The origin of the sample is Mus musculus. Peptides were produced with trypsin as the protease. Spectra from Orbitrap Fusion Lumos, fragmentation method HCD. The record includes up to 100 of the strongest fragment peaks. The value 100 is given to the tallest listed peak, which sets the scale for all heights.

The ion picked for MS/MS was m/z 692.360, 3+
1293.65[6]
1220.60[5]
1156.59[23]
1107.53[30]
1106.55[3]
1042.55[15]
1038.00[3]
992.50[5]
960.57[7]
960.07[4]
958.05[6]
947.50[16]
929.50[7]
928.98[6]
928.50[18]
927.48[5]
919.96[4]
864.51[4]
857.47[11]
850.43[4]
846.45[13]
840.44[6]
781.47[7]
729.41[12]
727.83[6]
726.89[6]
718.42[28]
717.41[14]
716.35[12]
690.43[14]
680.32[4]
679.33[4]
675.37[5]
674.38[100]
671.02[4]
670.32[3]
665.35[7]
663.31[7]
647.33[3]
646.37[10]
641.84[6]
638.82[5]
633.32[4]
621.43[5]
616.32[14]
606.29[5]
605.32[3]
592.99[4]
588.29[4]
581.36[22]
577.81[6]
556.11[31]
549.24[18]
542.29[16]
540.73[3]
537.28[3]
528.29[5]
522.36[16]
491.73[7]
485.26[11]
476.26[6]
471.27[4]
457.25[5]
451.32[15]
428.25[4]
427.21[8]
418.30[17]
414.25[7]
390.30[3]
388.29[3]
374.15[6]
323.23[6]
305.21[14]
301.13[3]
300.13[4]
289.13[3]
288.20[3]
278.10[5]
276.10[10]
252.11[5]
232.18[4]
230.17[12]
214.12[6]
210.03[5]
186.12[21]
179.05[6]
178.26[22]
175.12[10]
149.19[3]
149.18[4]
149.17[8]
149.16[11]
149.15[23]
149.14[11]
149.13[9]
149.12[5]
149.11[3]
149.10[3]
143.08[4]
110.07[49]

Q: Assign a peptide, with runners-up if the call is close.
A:
* [TMTpro]-LYHHNNAQLGM[Oxidation]AVMR [98%]

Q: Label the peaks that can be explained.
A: imm. H at 110.07, b3 at 718.42, y11-CH4SO at 1156.59, b2 at 581.36, y9-CH4SO at 928.50, b1 at 418.30, b6^2 at 542.29, y10-CH4SO at 1042.55, intact tag at 305.21, a3 at 690.43, y6-CH4SO at 616.32, y7-CH4SO at 729.41, b5^2 at 485.26, y8-CH4SO at 857.47, GM[Oxidation]A internal at 276.10, y1 at 175.12, y4 at 476.26, b8^2 at 641.84, b10^2 at 726.89, b7^2 at 577.81, y12-CH4SO at 1293.65, y11 at 1220.60, y9 at 992.50, prec-CH4SO^3 at 671.02, b4^2 at 428.25, y12^2 at 679.33, y6 at 680.32, b8-NH3^2 at 633.32, NNA internal at 300.13, y10 at 1106.55, y2-NH3 at 289.13, y12-CH4SO^2 at 647.33, a1 at 390.30

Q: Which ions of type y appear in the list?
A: y1, y4, y6, y9, y10, y11 and y12.